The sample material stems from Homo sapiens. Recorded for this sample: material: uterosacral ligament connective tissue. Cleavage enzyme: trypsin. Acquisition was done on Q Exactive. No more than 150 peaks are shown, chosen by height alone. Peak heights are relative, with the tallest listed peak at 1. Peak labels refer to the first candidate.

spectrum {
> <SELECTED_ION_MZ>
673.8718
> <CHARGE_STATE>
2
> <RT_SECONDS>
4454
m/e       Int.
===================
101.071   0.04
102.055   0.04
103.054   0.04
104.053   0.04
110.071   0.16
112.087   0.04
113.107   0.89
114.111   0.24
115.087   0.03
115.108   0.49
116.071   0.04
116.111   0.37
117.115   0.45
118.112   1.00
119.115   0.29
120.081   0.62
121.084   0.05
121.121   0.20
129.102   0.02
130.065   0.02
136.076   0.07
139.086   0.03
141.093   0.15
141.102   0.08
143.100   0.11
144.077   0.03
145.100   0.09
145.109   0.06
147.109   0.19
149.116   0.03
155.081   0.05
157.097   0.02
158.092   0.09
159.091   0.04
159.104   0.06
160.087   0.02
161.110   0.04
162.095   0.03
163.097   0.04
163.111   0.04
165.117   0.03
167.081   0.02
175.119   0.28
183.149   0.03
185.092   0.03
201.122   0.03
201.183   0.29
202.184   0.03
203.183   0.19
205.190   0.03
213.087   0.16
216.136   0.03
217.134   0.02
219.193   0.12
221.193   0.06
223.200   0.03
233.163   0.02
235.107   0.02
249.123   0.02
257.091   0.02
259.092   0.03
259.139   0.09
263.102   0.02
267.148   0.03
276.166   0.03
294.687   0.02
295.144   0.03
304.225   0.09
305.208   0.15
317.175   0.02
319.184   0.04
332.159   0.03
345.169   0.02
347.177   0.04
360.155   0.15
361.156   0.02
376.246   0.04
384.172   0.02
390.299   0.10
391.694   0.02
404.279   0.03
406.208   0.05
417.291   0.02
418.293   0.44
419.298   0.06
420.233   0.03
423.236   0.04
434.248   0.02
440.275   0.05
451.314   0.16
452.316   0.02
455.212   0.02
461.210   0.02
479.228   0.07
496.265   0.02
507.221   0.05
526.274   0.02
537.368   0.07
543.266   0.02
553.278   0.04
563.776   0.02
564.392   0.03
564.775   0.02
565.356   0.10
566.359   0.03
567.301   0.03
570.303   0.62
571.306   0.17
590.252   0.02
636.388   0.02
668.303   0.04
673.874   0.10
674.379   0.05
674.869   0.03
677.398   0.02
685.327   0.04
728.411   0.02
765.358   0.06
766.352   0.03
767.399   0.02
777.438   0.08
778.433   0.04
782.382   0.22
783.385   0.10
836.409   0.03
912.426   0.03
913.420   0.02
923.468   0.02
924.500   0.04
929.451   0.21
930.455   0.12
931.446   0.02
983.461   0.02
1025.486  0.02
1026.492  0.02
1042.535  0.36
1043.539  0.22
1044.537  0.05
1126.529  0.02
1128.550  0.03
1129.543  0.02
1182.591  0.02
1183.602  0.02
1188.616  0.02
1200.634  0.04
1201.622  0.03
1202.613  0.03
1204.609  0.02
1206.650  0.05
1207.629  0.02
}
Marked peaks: y1 +R (175.119), y2 +T (276.166), y3 +F (423.236), y4 +F (570.303), y5 +D (685.327), y6 +P (782.382), y6²⁺ (391.694), y7 +F (929.451), b1 +(+304.21)-L (418.293), b2 +F (565.356), b4 +PD (777.438), b5 +F (924.500), y1-NH3 (158.092), y2-NH3 (259.139), y3-NH3 (406.208), y4-NH3 (553.278), y5-NH3 (668.303), y6-NH3 (765.358), y7-NH3 (912.426), a1 (390.299), a2 (537.368), parent²⁺ (673.874), int FPD (360.155), int FPDF (507.221), imm R-NH3 (112.087), reporter ion (113.107), reporter ion (114.111), reporter ion (115.108), reporter ion (116.111), reporter ion (117.115), reporter ion (118.112), reporter ion (119.115), reporter ion (121.121), int FPD isotope (361.156), b1 isotope (419.298), b2 isotope (566.359), y4 isotope (571.306), parent²⁺ isotope (674.379), y6 isotope (783.385), y7 isotope (930.455)
Match: (+304.21)-LFPDFFTR (prob. 99%)
Molecular formula: C59[13C]7H95N14[15N]O15 | Precursor mass error: -3.5 ppm | Intensity explained: 56% | Cleavages seen: 7 of 7 | Species: Homo sapiens | Order not shown by the fragments: none